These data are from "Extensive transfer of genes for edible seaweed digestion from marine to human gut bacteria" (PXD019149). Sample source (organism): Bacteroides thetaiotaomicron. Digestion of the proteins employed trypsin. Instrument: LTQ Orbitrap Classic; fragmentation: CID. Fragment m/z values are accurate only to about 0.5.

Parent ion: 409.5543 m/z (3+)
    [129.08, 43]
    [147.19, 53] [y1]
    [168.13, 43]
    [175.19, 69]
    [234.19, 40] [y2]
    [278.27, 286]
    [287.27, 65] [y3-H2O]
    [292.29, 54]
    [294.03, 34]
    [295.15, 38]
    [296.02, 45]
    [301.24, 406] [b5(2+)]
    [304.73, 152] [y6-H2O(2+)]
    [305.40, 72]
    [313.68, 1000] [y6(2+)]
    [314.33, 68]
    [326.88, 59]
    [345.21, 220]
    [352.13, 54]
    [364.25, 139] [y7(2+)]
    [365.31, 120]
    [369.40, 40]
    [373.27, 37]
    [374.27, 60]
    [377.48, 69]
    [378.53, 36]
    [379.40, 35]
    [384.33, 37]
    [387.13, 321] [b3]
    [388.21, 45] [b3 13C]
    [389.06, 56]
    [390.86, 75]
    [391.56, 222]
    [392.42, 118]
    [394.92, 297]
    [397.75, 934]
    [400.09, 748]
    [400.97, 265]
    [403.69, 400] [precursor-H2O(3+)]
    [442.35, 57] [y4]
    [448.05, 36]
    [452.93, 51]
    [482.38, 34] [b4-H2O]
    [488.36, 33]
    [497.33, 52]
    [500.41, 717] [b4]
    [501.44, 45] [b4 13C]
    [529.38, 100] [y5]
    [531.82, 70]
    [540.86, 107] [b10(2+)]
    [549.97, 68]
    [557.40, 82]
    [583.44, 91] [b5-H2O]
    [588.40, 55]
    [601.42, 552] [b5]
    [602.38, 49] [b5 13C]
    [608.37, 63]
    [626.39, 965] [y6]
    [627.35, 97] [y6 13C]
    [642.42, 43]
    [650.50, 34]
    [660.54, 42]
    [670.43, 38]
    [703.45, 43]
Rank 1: RTELTPSHASK
Match confidence: 0.99
Calculated monoisotopic mass: 1225.6415 Da; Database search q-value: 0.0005; Order not shown by the fragments: R1-E3, H8-A9